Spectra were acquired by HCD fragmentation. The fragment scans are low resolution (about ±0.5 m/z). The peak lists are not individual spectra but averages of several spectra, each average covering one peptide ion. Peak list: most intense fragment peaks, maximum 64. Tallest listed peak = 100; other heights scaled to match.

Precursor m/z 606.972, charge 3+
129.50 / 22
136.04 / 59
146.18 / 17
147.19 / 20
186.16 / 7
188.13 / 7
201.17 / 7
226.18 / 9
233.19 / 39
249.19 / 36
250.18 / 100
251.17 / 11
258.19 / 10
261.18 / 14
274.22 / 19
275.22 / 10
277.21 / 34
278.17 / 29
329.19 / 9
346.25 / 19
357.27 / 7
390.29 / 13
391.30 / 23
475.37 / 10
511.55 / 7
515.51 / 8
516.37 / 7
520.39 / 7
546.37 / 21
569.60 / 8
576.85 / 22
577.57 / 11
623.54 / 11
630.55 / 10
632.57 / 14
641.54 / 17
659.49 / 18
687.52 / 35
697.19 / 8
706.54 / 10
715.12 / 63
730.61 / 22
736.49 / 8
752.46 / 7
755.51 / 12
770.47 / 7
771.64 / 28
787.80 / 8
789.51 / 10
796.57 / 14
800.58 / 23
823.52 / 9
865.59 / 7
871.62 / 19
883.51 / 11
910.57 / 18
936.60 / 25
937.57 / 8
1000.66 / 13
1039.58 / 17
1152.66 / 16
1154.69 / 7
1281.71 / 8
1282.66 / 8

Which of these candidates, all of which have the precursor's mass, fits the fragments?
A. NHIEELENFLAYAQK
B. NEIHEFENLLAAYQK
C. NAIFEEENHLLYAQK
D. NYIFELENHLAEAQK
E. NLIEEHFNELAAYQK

D; NYIFELENHLAEAQK. Count of matched b and y ions: 6 for A, 5 for B, 5 for C, 18 for D and 6 for E.

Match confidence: 0.99
Labelled peaks:
m/z 136.04: imm Y
m/z 147.19: y1+
m/z 250.18: a2+
m/z 258.19: y2-NH3+
m/z 261.18: b2-NH3+
m/z 275.22: y2+
m/z 329.19: y3-NH3+
m/z 346.25: y3+
m/z 391.30: b3+
m/z 475.37: y4+
m/z 511.55: y9-H2O++
m/z 546.37: y5+
m/z 576.85: y10++
m/z 632.57: y11-H2O++
m/z 641.54: y11++
m/z 659.49: y6+
m/z 715.12: y12++
m/z 752.46: a6+
m/z 771.64: y13++
m/z 796.57: y7+
m/z 910.57: y8+
m/z 1039.58: y9+
m/z 1152.66: y10+
m/z 1281.71: y11+